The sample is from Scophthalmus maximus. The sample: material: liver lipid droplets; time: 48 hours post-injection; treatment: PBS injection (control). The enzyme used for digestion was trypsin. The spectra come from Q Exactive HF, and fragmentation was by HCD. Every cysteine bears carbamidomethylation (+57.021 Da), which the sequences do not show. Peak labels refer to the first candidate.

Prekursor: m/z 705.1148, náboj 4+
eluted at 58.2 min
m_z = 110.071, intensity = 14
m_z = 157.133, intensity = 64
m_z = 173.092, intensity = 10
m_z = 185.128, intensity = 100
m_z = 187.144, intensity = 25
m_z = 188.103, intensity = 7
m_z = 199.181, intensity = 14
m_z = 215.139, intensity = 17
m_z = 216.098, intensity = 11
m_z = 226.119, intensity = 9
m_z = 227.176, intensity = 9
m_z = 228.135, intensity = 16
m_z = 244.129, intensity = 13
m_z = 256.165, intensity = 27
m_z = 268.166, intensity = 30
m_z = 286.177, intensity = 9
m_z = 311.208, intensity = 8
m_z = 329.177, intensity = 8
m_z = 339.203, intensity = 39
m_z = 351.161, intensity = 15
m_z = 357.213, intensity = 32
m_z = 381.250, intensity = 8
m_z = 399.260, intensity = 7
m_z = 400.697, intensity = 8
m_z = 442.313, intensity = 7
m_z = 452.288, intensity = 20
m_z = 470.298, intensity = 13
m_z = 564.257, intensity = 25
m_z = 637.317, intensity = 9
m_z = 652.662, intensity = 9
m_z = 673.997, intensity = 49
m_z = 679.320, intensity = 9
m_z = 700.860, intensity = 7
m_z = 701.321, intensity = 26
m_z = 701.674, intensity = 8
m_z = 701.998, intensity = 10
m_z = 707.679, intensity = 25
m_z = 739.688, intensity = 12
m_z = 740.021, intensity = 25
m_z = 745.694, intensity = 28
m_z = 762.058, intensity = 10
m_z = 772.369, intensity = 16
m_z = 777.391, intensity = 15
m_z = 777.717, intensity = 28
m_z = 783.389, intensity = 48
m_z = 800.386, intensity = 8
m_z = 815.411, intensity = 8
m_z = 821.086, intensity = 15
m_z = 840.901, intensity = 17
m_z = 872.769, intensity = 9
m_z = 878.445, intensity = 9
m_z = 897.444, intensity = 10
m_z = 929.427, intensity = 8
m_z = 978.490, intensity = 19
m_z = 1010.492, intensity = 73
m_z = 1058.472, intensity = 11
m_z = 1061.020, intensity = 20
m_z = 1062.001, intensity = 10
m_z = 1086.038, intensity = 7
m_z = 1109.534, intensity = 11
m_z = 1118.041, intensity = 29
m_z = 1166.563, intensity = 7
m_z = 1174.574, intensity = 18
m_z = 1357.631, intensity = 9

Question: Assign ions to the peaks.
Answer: y5+ (564.257), y6+ (701.321), y6++ (351.161), y7+ (800.386), y7++ (400.697), y8+ (929.427), y9+ (1058.472), y11+ (1357.631), y11++ (679.320), y13++ (772.369), y14++ (840.901), y15++ (897.444), y17++ (1010.492), y17+++ (673.997), y18++ (1061.020), y18+++ (707.679), y19++ (1118.041), y19+++ (745.694), y20++ (1174.574), y20+++ (783.389), y21+++ (821.086), y23+++ (878.445), b2+ (185.128), b3+ (256.165), b4+ (357.213), b5+ (470.298), y6-CH4SO+ (637.317), y17-CH4SO++ (978.490), y19-CH4SO++ (1086.038), y19-NH3++ (1109.534), b4-H2O+ (339.203), b5-H2O+ (452.288), a2+ (157.133), prec-NH3++++ (700.860), int. AT (173.092), int. TI-CO (187.144), int. NT-CO (188.103), int. IL-CO (199.181), int. TI (215.139), int. NT (216.098), int. AAT-H2O (226.119), int. IL (227.176), int. LN (228.135), int. AAT (244.129), int. ATI-H2O (268.166), int. ATI (286.177), int. ATIL (399.260), imm. H (110.071)

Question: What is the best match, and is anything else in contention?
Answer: {"IAATILNTPELHSVWLEEVHGM[+15.9949]ANR": "99%"}

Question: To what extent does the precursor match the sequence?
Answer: Against the calculated m/z of 705.1143, the error is +0.8 ppm.